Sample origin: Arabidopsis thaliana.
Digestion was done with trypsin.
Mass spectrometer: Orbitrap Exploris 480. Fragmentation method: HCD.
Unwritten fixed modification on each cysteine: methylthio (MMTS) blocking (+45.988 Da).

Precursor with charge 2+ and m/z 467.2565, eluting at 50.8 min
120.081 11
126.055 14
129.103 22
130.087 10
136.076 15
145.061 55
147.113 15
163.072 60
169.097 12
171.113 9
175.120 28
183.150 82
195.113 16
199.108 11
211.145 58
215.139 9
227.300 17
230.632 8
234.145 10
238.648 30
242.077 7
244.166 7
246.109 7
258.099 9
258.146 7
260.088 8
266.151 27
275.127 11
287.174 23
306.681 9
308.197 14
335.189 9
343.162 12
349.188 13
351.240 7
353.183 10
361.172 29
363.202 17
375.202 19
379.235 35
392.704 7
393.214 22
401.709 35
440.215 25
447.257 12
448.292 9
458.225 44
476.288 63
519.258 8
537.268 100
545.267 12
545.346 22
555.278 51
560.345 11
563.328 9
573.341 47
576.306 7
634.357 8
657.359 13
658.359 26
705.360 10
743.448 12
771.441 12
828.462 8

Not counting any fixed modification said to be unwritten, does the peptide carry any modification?
No.

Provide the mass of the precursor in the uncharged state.
The m/z less the proton mass (1.00728), all multiplied by 2, is 932.498 Da.

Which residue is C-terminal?
The residue is serine (S).

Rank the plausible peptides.
LPPAPPPTGS
Certainty: 0.98

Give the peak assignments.
163.072 [y2], 361.172 [y4], 458.225 [y5], 555.278 [y6], 211.145 [b2], 308.197 [b3], 379.235 [b4], 476.288 [b5], 573.341 [b6], 771.441 [b8], 828.462 [b9], 145.061 [y2-H2O], 246.109 [y3-H2O], 343.162 [y4-H2O], 440.215 [y5-H2O], 537.268 [y6-H2O], 705.360 [y8-H2O], 183.150 [a2], 351.240 [a4], 448.292 [a5], 545.346 [a6], 743.448 [a8], 169.097 [int. PA], 171.113 [int. PT-CO], 195.113 [int. PP], 199.108 [int. PT], 266.151 [int. PPA], 353.183 [int. PPTG], 363.202 [int. PPAP], 393.214 [int. PPPT]

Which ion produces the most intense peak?
m/z 537.268 is identified as y6-H2O, representing the last 6 residues (PPPTGS), charge 1+ after loss of water.

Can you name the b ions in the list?
b2, b3, b4, b5, b6, b8 and b9.